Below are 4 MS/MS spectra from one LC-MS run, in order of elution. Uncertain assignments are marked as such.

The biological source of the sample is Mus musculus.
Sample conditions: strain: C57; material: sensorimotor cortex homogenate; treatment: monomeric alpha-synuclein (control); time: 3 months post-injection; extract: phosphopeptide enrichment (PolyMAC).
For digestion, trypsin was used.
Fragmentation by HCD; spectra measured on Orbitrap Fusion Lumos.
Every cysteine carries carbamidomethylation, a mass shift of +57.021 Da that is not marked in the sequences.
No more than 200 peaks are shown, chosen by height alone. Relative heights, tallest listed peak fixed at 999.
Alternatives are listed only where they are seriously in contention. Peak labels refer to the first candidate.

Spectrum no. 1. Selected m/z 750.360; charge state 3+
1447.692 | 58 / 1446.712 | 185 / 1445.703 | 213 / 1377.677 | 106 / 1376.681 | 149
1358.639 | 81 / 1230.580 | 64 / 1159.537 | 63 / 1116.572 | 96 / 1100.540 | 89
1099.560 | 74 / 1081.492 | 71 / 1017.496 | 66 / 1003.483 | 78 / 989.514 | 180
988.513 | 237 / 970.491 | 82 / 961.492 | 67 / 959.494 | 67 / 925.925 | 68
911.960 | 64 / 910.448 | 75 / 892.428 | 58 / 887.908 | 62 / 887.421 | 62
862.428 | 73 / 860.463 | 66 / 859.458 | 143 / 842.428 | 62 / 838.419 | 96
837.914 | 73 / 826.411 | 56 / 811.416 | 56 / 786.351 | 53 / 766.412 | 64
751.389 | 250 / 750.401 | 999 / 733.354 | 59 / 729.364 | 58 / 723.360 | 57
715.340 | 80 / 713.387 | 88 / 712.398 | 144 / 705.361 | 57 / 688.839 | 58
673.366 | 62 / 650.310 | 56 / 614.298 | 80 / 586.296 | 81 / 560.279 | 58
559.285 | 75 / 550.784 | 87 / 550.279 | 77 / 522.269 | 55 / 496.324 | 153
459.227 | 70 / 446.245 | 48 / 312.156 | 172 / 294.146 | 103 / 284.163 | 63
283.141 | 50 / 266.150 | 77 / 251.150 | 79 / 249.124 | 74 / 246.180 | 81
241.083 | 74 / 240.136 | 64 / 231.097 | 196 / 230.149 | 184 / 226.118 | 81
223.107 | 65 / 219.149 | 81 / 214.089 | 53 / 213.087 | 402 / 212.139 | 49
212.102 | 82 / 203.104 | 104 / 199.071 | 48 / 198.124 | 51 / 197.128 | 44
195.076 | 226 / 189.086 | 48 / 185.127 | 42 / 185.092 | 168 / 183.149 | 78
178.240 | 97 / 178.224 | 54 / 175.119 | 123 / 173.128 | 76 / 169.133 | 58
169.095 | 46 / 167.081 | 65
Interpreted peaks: y2 +VK at 246.18 | y4 +HL at 496.32 | y6 +TD at 712.40 | y7 +F at 859.46 | y8 +E at 988.51 | y9 +Q at 1116.57 | y11 +PY at 1376.68 | y11++ at 688.84 | b2 +ET at 231.10 | y8-H2O at 970.49 | y9-NH3++ at 550.28 | y12-H3PO4 at 1445.70 | y12-H3PO4++ at 723.36 | b2-H2O at 213.09 | b3-H2O at 312.16 | b4-H2O at 459.23 | a2 at 203.10 | b2-H2O 13C at 214.09 | y9-NH3++ 13C at 550.78 | y7 13C at 860.46 | y8 13C at 989.51 | y11 13C at 1377.68 | y12-H3PO4 13C at 1446.71
Assignment: ETVFTKS(+79.97)PYQEFTDHLVK
Probability correct: 95%
Not ruled out: none found
Calculated monoisotopic mass: 2248.0453 Da | Share of listed intensity explained: 34% | Protein: Small ribosomal subunit protein uS5 (Rps2, P25444) | Order not shown by the fragments: E1-T2, V3-S7, P8-Y9, T13-D14, H15-L16, V17-K18

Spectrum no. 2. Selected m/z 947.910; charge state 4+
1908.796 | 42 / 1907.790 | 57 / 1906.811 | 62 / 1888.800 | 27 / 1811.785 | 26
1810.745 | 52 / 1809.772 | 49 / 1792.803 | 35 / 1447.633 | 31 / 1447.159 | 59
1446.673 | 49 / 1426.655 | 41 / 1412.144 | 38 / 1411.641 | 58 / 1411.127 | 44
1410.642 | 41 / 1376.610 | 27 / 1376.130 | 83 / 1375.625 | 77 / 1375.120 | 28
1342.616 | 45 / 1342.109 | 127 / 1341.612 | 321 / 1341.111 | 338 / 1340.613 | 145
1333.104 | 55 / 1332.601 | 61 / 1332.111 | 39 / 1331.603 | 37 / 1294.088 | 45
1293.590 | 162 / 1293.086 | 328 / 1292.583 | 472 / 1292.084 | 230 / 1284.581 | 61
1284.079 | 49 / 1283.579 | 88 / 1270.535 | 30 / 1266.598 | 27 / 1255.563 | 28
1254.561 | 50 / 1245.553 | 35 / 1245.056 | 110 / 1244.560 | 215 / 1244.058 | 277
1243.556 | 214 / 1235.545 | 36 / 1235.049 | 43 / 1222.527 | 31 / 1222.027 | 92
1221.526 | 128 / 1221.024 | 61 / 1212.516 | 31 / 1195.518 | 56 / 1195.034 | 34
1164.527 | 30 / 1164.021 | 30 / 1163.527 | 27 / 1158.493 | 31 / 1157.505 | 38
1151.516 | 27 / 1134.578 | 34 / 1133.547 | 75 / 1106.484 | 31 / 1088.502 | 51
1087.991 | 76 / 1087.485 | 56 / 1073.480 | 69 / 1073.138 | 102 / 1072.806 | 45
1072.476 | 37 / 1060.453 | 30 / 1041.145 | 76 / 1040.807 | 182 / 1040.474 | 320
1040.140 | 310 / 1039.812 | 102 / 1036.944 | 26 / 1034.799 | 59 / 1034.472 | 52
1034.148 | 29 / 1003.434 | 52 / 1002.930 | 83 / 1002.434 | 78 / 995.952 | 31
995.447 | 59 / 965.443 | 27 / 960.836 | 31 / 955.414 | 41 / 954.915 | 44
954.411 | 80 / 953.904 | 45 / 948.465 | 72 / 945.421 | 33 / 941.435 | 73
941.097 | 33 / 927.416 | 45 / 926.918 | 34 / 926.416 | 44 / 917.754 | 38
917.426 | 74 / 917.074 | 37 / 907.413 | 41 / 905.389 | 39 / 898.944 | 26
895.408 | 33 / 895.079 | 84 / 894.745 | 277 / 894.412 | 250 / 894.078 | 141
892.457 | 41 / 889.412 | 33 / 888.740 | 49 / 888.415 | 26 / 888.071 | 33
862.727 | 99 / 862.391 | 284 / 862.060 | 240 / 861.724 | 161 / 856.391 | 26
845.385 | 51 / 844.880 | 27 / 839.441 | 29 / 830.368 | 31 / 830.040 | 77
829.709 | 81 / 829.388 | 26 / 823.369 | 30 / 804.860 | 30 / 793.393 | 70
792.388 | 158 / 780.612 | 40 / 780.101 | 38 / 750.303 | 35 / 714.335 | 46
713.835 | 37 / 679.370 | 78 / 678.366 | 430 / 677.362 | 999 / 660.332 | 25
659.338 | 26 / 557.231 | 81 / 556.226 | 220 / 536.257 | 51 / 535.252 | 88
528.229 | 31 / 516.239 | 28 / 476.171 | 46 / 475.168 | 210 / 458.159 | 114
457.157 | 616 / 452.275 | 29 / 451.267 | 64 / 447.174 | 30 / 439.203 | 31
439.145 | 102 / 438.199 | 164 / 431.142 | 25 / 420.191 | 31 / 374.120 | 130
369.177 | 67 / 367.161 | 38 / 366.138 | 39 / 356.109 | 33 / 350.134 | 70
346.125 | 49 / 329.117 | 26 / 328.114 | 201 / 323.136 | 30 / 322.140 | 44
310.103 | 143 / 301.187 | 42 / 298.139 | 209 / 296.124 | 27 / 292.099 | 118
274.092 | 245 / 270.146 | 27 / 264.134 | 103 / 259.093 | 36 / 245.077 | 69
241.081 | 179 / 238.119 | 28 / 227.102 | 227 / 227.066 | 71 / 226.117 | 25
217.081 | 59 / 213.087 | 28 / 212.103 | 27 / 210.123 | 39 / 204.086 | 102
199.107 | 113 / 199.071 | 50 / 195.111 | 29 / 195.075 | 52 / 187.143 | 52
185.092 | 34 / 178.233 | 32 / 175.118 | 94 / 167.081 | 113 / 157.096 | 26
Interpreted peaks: y1 +R at 175.12 | y3 +YL at 451.27 | y5 +PE at 677.36 | y6 +D at 792.39 | y7 +D at 907.41 | y11 at 1426.66 | y11++ at 713.84 | y13++ +FD at 844.88 | y14++ +Y at 926.42 | y17++ +GQH at 1087.49 | y18++ +Q at 1151.52 | y19++ +S at 1195.03 | y20++ +P at 1243.56 | y21++ +P at 1292.08 | y21+++ at 861.72 | y22++ +P at 1340.61 | y22+++ at 894.08 | b2 +(+42.01)-SE at 259.09 | b3 +D at 374.12 | b4 +T at 475.17 | y5-NH3 at 660.33 | y7-H2O at 889.41 | y20-NH3++ at 1235.05 | y21-NH3++ at 1283.58 | y22-H2O++ at 1331.60 | y23-H3PO4++ at 1375.12 | y24-H3PO4++ at 1410.64 | b2-H2O at 241.08 | b3-H2O at 356.11 | b4-H2O at 457.16 | b5-H2O at 556.23 | a3 at 346.13 | a4 at 447.17 | int. PS-CO at 157.10 | int. PS-H2O at 167.08 | int. PS at 185.09 | int. PP at 195.11 | int. DT-H2O at 199.07 | int. PE-CO at 199.11 | int. DP at 213.09 | int. DT at 217.08 | int. ED-H2O at 227.07 | int. PE at 227.10 | int. ED at 245.08 | int. PEA at 298.14 | int. DDP at 328.11 | int. PEAA at 369.18 | int. DDP 13C at 329.12 | b4-H2O 13C at 458.16 | b4 13C at 476.17 | b5-H2O 13C at 557.23 | y5 13C at 678.37 | y5 13C2 at 679.37 | y11++ 13C at 714.34 | y6 13C at 793.39 | y13++ 13C at 845.39 | y21+++ 13C at 862.06 | y21+++ 13C2 at 862.39 | y21+++ 13C3 at 862.73 | y22+++ 13C at 894.41 | y22+++ 13C2 at 894.75 | y22+++ 13C3 at 895.08 | y14++ 13C at 926.92 | y14++ 13C2 at 927.42 | y17++ 13C at 1087.99 | y17++ 13C2 at 1088.50 | y20-NH3++ 13C at 1235.55 | y20++ 13C at 1244.06 | y20++ 13C2 at 1244.56 | y20++ 13C3 at 1245.06 | y21-NH3++ 13C at 1284.08 | y21-NH3++ 13C2 at 1284.58 | y21++ 13C at 1292.58 | y21++ 13C2 at 1293.09 | y21++ 13C3 at 1293.59 | y22-H2O++ 13C at 1332.11 | y22++ 13C at 1341.11 | y22++ 13C2 at 1341.61 | y22++ 13C3 at 1342.11 | y23-H3PO4++ 13C at 1375.63 | y23-H3PO4++ 13C2 at 1376.13
Assignment: (+42.01)-SEDTVPEAAS(+79.97)PPPSQGQHYFDRFSEDDPEYLR
Probability correct: 99%
Not ruled out: none found
Calculated monoisotopic mass: 3787.5952 Da | Share of listed intensity explained: 62% | Protein: Beta-adducin (Add2, Q9QYB8) | Order not shown by the fragments: S1-E2, V5-S10, G16-H18, F20-D21, R22-E25, P28-E29, Y30-L31

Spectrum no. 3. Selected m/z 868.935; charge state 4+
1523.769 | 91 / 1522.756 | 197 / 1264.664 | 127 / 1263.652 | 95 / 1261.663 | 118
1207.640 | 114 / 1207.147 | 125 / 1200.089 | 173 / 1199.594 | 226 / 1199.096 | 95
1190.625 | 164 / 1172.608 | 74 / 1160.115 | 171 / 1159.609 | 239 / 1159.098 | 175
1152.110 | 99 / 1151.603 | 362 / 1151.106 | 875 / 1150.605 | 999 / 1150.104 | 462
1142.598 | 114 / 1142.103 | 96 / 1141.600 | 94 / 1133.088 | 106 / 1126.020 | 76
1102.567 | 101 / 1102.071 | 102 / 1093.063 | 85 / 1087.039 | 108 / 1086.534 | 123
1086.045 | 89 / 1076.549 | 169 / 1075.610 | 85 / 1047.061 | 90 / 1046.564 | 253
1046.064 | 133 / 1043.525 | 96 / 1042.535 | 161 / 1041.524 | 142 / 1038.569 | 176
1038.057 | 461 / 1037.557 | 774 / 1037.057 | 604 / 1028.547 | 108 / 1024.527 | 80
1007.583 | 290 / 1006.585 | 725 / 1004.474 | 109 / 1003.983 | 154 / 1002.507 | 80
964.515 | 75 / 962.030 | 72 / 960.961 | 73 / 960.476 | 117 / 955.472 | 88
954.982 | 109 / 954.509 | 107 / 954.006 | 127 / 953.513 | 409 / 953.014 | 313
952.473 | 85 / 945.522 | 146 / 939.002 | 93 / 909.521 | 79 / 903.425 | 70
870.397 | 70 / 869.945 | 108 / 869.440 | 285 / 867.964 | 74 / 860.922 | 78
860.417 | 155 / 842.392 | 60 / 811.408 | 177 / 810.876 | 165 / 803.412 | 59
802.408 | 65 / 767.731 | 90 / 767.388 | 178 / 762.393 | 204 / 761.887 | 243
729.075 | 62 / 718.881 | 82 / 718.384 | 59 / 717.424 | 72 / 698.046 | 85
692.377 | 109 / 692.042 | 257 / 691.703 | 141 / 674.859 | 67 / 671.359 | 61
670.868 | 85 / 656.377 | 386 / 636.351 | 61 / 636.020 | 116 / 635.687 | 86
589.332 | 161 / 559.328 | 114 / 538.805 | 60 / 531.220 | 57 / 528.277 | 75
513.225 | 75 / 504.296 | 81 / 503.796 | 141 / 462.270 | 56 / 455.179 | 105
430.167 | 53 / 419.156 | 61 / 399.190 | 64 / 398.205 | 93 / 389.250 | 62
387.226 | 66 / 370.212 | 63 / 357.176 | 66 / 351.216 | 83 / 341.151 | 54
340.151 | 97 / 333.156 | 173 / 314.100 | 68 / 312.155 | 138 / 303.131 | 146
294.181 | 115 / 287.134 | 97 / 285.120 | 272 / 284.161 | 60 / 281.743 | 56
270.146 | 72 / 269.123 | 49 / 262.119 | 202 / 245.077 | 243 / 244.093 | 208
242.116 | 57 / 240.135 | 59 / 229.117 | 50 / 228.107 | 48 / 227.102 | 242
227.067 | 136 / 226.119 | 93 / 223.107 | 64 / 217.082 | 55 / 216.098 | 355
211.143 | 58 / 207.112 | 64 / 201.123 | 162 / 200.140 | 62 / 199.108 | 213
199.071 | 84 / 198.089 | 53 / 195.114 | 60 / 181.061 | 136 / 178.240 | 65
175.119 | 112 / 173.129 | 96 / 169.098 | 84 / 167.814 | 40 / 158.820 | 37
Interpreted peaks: y1 +R at 175.12 | y3 +TI at 389.25 | y5 +AE at 589.33 | y6 +K at 717.42 | y19++ at 1086.05 | y20+++ +E at 767.39 | y21++ +P at 1199.10 | b2 +SQ at 216.10 | b3 +S at 303.13 | b10 at 1076.55 | y9-NH3 at 1043.53 | y17-H3PO4++ at 953.01 | y19-H3PO4++ at 1037.06 | y21-H3PO4++ at 1150.10 | y23-H3PO4++ at 1263.65 | b2-H2O at 198.09 | b2-NH3 at 199.07 | b3-H2O at 285.12 | b4-H2O at 398.21 | b4-NH3 at 399.19 | int. TNA-H2O at 269.12 | int. TNA at 287.13 | int. NAF at 333.16 | int. PPR at 351.22 | y17-H3PO4++ 13C at 953.51 | y19-H3PO4++ 13C at 1037.56 | y19-H3PO4++ 13C2 at 1038.06 | y21-H3PO4++ 13C at 1150.61 | y21-H3PO4++ 13C2 at 1151.11 | y21-H3PO4++ 13C3 at 1151.60 | y21++ 13C at 1199.59 | y21++ 13C2 at 1200.09
Assignment: SQSLTNAFNLPEPAPPRPSLS(+79.97)QDEVKAETIR
Probability correct: 45%
Not ruled out: SQSLTNAFNLPEPAPPRPS(+79.97)LSQDEVKAETIR - 45%
The site of the modification is ambiguous.
Protein: Synapsin-1 (Syn1, O88935)

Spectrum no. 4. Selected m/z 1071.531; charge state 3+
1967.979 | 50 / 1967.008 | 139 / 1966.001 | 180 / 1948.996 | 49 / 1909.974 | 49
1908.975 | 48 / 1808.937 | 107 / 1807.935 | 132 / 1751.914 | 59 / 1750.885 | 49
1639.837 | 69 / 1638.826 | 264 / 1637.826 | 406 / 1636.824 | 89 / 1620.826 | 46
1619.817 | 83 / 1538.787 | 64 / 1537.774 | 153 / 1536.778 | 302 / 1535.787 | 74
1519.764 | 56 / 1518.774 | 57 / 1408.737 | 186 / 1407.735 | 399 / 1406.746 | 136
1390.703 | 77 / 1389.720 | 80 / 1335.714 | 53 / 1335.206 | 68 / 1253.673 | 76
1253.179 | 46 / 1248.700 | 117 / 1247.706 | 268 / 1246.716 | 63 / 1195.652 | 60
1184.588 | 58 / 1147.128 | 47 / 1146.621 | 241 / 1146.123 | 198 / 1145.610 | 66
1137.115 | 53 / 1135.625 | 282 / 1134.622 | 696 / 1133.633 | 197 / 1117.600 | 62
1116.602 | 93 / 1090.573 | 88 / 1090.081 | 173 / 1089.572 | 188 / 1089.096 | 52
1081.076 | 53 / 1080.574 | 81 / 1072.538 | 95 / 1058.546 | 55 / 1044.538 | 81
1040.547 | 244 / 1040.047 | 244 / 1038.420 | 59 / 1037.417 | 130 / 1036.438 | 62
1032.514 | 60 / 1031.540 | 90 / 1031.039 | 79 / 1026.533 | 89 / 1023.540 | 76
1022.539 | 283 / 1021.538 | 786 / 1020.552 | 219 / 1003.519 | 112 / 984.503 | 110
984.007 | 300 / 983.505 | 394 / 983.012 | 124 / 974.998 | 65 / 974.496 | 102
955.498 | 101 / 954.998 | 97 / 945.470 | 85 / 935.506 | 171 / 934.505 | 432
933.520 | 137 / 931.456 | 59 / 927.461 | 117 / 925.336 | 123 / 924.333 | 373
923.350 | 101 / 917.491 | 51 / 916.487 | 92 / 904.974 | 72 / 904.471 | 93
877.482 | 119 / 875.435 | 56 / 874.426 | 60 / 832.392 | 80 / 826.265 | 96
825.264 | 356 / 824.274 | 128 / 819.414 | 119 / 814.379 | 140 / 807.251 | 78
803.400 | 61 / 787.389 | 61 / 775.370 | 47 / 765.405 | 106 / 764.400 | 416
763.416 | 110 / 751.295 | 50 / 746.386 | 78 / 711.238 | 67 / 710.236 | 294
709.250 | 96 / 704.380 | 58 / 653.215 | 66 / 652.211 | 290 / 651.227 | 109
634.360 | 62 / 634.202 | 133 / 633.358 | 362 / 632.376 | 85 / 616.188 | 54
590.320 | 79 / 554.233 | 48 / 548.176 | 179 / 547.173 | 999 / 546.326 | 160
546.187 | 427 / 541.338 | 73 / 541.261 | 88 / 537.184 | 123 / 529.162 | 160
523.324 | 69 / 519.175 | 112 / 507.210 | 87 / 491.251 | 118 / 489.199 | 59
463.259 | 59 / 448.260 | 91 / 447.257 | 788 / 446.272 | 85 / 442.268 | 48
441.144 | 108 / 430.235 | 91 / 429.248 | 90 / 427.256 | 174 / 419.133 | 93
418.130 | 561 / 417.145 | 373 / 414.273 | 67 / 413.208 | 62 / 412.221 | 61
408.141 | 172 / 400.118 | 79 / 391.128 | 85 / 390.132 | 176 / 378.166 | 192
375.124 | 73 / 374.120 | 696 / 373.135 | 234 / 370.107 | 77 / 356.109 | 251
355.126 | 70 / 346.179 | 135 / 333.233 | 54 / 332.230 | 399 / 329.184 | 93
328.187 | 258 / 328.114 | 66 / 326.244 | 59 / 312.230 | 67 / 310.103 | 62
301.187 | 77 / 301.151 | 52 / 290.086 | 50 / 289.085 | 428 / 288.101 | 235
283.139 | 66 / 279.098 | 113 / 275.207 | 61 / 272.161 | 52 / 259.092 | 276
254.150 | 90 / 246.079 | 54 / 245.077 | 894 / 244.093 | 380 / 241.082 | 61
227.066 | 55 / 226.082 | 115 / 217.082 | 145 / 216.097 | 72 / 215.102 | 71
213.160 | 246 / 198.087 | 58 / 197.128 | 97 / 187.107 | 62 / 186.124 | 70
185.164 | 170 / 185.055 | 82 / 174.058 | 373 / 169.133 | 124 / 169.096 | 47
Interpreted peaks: y2 +KK at 275.21 | y3 +G at 332.23 | y4 +N at 446.27 | y6 +SV at 632.38 | y7 +M at 763.42 | y9 +GI at 933.52 | y10 +S at 1020.55 | y11 +L at 1133.63 | y12 +I at 1246.72 | y13 +C at 1406.75 | y14 +E at 1535.79 | y19++ at 983.01 | y21++ +VL at 1089.10 | b1 +(+42.01)-M at 174.06 | b2 +N at 288.10 | b3 +E at 417.15 | b4 +E at 546.19 | b5 +Y at 709.25 | b6 +D at 824.27 | b7 +V at 923.35 | b8 +I at 1036.44 | y4-NH3 at 429.25 | y7-NH3 at 746.39 | y8-NH3++ at 430.24 | y9-NH3 at 916.49 | y10-NH3 at 1003.52 | y11-NH3 at 1116.60 | y13-NH3 at 1389.72 | y14-NH3 at 1518.77 | y15-NH3 at 1619.82 | y19-NH3++ at 974.50 | y20-NH3++ at 1031.04 | y21-NH3++ at 1080.57 | y22-NH3++ at 1137.12 | b3-NH3 at 400.12 | b4-NH3 at 529.16 | b6-NH3 at 807.25 | int. GTG-H2O at 198.09 | int. GTG at 216.10 | int. LGT-H2O at 254.15 | int. LGT at 272.16 | int. SVN-H2O at 283.14 | int. SVN at 301.15 | int. VIV at 312.23 | int. IVL at 326.24 | int. DVI at 328.19 | int. LGTG at 329.18 | int. NEE-H2O at 355.13 | int. NEE at 373.14 | int. YDV at 378.17 | int. EYD-H2O at 390.13 | int. TEC at 391.13 | int. EYD at 408.14 | int. DVIV at 427.26 | int. YDVI at 491.25 | int. EYDV at 507.21 | int. EEYD at 537.18 | y3 13C at 333.23 | y9-NH3 13C at 917.49 | y19-NH3++ 13C at 975.00 | y20-NH3++ 13C at 1031.54 | y21-NH3++ 13C at 1081.08 | y11-NH3 13C at 1117.60 | y15-NH3 13C at 1620.83
Assignment: (+42.01)-MNEEYDVIVLGTGLTECILSGIMSVNGKK
Probability correct: 90%
Not ruled out: none found
Calculated monoisotopic mass: 3211.5815 Da | Share of listed intensity explained: 25% | Protein: Rab GDP dissociation inhibitor beta (Gdi2, Q61598) | Order not shown by the fragments: V9-L10, G11-T15, G21-I22, S24-V25